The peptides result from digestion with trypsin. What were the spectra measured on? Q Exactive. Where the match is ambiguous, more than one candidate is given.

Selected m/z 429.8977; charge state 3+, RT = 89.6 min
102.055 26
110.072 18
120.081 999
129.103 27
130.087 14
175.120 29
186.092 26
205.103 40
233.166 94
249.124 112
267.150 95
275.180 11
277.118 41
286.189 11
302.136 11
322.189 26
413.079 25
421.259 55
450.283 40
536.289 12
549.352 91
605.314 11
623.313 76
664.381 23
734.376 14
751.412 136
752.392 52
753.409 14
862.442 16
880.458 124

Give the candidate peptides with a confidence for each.
LFFESDVFRK
Confidence: 99%

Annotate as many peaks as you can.
450.283 is y3; 549.352 is y4; 275.180 is y4²⁺; 664.381 is y5; 751.412 is y6; 880.458 is y7; 129.103 is y1-H2O; 130.087 is y1-NH3; 286.189 is y2-NH3; 862.442 is y7-H2O; 233.166 is a2; 249.124 is int. FE-CO; 277.118 is int. FE; 302.136 is int. SDV; 102.055 is immonium E; 120.081 is immonium F

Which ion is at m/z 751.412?
That's y6 at m/z 751.412, in other words the last 6 residues (SDVFRK), charge 1+.